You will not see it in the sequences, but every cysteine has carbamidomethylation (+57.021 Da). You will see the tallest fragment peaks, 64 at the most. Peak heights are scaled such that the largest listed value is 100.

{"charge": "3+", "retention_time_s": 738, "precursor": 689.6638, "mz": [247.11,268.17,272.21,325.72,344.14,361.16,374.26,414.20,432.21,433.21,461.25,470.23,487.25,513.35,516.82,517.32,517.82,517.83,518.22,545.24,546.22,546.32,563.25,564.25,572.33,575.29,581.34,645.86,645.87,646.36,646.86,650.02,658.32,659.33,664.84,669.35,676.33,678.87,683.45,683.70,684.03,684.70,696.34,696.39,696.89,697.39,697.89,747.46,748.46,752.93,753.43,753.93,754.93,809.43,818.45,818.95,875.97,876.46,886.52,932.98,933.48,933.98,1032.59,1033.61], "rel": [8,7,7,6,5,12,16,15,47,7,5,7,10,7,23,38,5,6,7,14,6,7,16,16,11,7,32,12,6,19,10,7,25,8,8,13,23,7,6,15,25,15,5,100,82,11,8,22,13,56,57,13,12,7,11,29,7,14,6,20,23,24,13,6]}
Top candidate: TTNDMITEEPTSPHQIPR - 99%
Chemical formula: C86H139N25O32S; Error: -2.1 ppm; Share of listed intensity explained: 48%; Cleavages seen: 12 of 17; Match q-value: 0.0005; Neutral mass: 2065.970 Da; Cleavage: one end was not made by the enzyme
Peak assignments: 272.21 = y2 | 325.72 = y5²⁺ | 374.26 = y6²⁺ | 414.20 = b4-H2O | 432.21 = b4 | 433.21 = b4+i | 513.35 = y4 | 516.82 = y9²⁺ | 545.24 = b5-H2O | 563.25 = b5 | 581.34 = y10²⁺ | 645.86 = y11²⁺ | 658.32 = b6-H2O | 676.33 = b6 | 684.03 = prec-H2O³⁺ | 696.39 = y12²⁺ | 747.46 = y6 | 748.46 = y6+i | 752.93 = y13²⁺ | 818.45 = y14²⁺ | 875.97 = y15²⁺ | 932.98 = y16²⁺ | 1032.59 = y9 | 1033.61 = y9+i

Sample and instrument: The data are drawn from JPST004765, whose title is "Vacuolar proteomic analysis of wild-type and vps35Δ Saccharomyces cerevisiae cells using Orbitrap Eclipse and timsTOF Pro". Sample species: Saccharomyces cerevisiae. Protease: trypsin. Fragment m/z values are accurate only to about 0.5.